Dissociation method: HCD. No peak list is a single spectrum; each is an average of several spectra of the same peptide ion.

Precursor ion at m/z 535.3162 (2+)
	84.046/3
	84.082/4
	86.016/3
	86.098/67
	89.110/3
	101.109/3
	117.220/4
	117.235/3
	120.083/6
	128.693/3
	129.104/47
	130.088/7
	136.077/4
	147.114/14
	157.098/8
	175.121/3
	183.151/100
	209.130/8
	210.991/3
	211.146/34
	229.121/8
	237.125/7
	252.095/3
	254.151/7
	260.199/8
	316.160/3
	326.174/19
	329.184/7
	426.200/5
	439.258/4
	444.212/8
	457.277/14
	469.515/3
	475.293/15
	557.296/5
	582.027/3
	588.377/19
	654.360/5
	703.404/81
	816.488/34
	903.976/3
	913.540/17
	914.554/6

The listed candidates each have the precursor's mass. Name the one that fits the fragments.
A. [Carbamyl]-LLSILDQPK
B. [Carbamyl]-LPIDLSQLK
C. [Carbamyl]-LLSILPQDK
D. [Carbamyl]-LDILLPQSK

Answer: B

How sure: 0.99
Assignments: 183.151 = int. PI-CO, 703.404 = y6, 86.098 = imm(L/I), 129.104 = a1, 816.488 = y7, 211.146 = int. PI, 326.174 = int. PID, 588.377 = y5, 913.540 = y8, 475.293 = y4, 457.277 = y8++, 147.114 = y1, 157.098 = b1, 260.199 = y2, 444.212 = int. DLSQ, 229.121 = int. ID, 254.151 = b2, 329.184 = int. LSQ, 130.088 = y1-NH3, 914.554 = y8 M+1, 654.360 = int. PIDLSQ, 84.082 = imm(K-NH3), 439.258 = int. PIDL, 84.046 = imm(Q-NH3), 101.109 = imm(K)